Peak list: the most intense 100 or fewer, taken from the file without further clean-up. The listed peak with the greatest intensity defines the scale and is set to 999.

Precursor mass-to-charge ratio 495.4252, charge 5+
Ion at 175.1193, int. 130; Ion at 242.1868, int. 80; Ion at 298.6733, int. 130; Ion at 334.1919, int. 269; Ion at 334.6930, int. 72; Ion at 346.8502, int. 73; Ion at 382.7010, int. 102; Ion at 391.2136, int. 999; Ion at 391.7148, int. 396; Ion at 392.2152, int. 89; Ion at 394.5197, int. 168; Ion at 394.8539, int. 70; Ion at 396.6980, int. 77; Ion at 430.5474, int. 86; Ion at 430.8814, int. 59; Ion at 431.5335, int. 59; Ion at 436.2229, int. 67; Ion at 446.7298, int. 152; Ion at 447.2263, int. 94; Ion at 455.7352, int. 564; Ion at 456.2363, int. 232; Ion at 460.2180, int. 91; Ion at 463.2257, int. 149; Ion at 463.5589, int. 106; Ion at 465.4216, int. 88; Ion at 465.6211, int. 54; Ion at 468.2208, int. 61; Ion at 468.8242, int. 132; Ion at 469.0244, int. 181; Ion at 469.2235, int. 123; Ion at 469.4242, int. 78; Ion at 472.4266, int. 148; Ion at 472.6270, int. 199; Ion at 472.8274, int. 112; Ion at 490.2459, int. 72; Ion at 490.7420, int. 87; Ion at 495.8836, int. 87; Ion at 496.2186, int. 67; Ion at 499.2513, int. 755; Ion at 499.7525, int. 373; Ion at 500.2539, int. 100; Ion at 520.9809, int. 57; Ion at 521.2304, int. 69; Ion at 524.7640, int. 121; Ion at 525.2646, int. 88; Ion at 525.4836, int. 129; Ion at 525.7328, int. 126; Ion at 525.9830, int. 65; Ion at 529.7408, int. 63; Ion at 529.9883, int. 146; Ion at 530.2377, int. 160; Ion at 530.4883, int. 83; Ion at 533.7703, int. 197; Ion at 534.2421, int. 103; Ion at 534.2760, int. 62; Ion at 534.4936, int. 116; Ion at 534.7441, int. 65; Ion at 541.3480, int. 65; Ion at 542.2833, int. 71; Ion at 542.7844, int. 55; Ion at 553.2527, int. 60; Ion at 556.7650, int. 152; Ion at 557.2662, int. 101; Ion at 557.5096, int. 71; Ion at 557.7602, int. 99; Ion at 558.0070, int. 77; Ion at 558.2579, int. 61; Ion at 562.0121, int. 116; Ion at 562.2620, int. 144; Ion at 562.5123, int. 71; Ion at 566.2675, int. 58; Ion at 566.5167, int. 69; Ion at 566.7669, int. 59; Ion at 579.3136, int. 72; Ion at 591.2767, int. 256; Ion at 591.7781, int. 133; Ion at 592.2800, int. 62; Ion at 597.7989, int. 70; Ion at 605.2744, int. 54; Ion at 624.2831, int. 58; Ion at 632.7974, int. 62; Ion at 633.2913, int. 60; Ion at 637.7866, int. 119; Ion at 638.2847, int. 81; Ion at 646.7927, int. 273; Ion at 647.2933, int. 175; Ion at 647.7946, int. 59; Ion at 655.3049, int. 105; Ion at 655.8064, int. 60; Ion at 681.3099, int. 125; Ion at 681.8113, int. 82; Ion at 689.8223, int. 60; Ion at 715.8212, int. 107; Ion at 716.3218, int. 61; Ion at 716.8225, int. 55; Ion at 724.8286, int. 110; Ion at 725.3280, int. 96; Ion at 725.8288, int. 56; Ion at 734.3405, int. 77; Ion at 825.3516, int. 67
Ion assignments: 175.1193: y1, 298.6733: y5++, 334.1919: y6++, 391.2136: y7++, 455.7352: y8++, 499.2513: y9++, 556.7650: y10++, 242.1868: b2, 541.3480: b5, 533.7703: b10++, 597.7989: b11++, 579.3136: y5-NH3, 382.7010: y7-NH3++, 446.7298: y8-H2O++, 490.2459: y9-H2O++, 490.7420: y9-NH3++, 591.2767: y11-H3PO4++, 655.3049: y12-H3PO4++, 734.3405: y14-H3PO4++, 524.7640: b10-H2O++, 689.8223: b13-H3PO4++, 496.2186: int(KHDD), 334.6930: y6++ isotope, 391.7148: y7++ isotope, 392.2152: y7++ 2nd isotope, 447.2263: y8-H2O++ isotope, 456.2363: y8++ isotope, 499.7525: y9++ isotope, 500.2539: y9++ 2nd isotope, 525.2646: b10-H2O++ isotope, 534.2760: b10++ isotope, 557.2662: y10++ isotope, 557.7602: y10++ 2nd isotope, 558.2579: y10++ 3rd isotope, 591.7781: y11-H3PO4++ isotope, 592.2800: y11-H3PO4++ 2nd isotope, 655.8064: y12-H3PO4++ isotope
Likeliest peptide: LKGNKHDDGTQS(ph)DSENAGAHRR
ID confidence: favoured
Runners-up: LKGNKHDDGTQSDS(ph)ENAGAHRR [outside chance]
Measured neutral mass: 2472.090 Da

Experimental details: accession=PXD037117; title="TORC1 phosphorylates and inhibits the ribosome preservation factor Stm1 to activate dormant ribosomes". Species in the dataset: Saccharomyces cerevisiae and Homo sapiens. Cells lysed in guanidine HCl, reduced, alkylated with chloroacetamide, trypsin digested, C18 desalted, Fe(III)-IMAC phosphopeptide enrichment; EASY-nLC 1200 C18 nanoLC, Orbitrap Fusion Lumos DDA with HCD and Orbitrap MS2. Sample details: extract: phosphopeptides (Fe(III)-IMAC enrichment). Data acquired on Orbitrap Fusion Lumos.